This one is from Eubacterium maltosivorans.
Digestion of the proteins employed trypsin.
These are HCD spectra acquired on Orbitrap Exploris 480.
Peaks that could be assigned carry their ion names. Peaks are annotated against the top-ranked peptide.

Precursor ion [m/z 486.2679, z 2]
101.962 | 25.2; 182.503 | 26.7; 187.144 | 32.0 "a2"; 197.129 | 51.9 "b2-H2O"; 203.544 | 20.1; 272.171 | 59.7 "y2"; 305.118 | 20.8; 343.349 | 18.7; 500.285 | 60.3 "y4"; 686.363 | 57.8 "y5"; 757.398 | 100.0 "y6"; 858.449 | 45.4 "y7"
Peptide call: ITAWVEPR, very high
Mods: none | Monoisotopic mass: 970.5236 Da | Precursor mass error: -2.4 ppm | Matched intensity: 79% | Bonds covered: 5 of 7 | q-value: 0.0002 | Neutral mass: 970.521 Da | Stretches of unproven order: V5-E6, P7-R8